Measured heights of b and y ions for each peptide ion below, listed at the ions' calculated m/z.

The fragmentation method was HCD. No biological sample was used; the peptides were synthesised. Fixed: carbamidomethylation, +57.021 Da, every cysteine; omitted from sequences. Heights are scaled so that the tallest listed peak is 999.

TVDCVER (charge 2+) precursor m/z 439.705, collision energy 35
175.119 <180> y1
201.123 <120> b2
304.162 <50> y2
403.230 <70> y3
563.261 <330> y4
678.288 <999> y5
777.356 <60> y6

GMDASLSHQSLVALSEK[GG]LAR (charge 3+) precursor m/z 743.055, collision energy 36
175.119 <250> y1
189.069 <170> b2
246.156 <80> y2
304.096 <180> b3
359.240 <110> y3
375.133 <30> b4
409.230 <60> y6 2+
465.772 <40> y7 2+
507.719 <30> b10 2+
564.261 <30> b11 2+
601.378 <240> y4
730.421 <230> y5
783.442 <80> y13 2+
817.453 <999> y6
826.958 <40> y14 2+
927.399 <50> b9
930.537 <480> y7
962.534 <50> y17 2+
1001.574 <759> y8
1014.431 <190> b10
1020.048 <40> y18 2+
1100.642 <250> y9
1127.515 <170> b11
1213.726 <50> y10
1226.583 <90> b12
1297.620 <90> b13
1300.758 <150> y11
1428.817 <100> y12
1565.876 <30> y13

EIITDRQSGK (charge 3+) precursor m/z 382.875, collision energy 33
147.113 <160> y1
204.134 <120> y2
243.134 <20> b2
288.167 <140> y5 2+
291.166 <60> y3
345.680 <150> y6 2+
396.204 <999> y7 2+
419.225 <30> y4
452.746 <340> y8 2+
509.288 <10> y9 2+
575.326 <110> y5
690.353 <200> y6
791.401 <390> y7

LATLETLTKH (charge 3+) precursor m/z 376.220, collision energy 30
156.077 <999> y1
185.128 <340> b2
284.172 <220> y2
286.176 <90> b3
300.179 <70> y5 2+
364.701 <50> y6 2+
385.219 <410> y3
421.243 <230> y7 2+
471.766 <170> y8 2+
507.285 <80> y9 2+
599.351 <450> y5
728.394 <639> y6
841.478 <240> y7

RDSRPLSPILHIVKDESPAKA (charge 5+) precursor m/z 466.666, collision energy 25
193.624 <200> y4 2+
218.150 <190> y2
237.140 <30> y5 2+
258.138 <100> b4 2+
272.135 <490> b2
289.187 <40> y3
386.240 <519> y4
398.887 <400> y11 3+
406.722 <250> b7 2+
423.222 <50> y8 2+
424.911 <410> b11 3+
436.582 <80> y12 3+
455.249 <80> b8 2+
462.605 <160> b12 3+
472.756 <190> y9 2+
473.272 <280> y5
474.277 <50> y13 3+
495.628 <150> b13 3+
511.791 <789> b9 2+
529.298 <559> y10 2+
538.326 <50> b14 3+
568.333 <999> b10 2+
576.669 <150> b15 3+
597.828 <460> y11 2+
605.684 <70> y17 3+
619.683 <90> b16 3+
636.862 <250> b11 2+
648.694 <220> b17 3+
654.370 <70> y12 2+
704.724 <120> b19 3+
717.341 <110> y7
742.938 <80> b13 2+
845.436 <70> y8

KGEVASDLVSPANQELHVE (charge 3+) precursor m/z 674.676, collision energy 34
148.060 <180> y1
186.124 <30> b2
243.140 <30> b5 2+
247.129 <170> y2
315.166 <70> b3
384.188 <460> y3
400.711 <50> b8 2+
414.235 <120> b4
450.245 <20> b9 2+
485.272 <130> b5
493.761 <140> b10 2+
497.272 <180> y4
518.757 <649> y9 2+
562.273 <180> y10 2+
572.304 <110> b6
626.314 <150> y5
687.331 <789> b7
698.857 <20> b14 2+
754.373 <100> y6
763.378 <20> b15 2+
800.415 <999> b8
868.416 <260> y7
899.483 <350> b9
939.453 <190> y8
947.463 <30> y18 2+
986.515 <210> b10
1036.506 <330> y9
1123.538 <150> y10
1154.605 <10> b12

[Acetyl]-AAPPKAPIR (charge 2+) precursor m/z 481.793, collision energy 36
175.119 <90> y1
185.092 <50> b2
282.145 <20> b3
292.698 <40> y5 2+
341.224 <490> y6 2+
385.256 <80> y3
389.750 <999> y7 2+
425.269 <40> y8 2+
456.293 <200> y4
584.388 <160> y5
681.441 <929> y6
778.493 <280> y7
849.531 <10> y8

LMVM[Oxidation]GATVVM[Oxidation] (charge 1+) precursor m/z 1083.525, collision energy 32
166.053 <430> y1
245.132 <280> b2
265.122 <999> y2
344.200 <360> b3
465.238 <210> y4
491.236 <410> b4
548.257 <160> b5
619.294 <490> b6
720.342 <460> b7
819.410 <320> b8

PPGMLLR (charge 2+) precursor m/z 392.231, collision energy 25
175.119 <40> y1
195.113 <30> b2
288.203 <10> y2
343.705 <999> y6 2+
401.287 <30> y3
496.259 <20> b5
532.328 <40> y4
589.349 <230> y5
609.343 <20> b6
686.402 <909> y6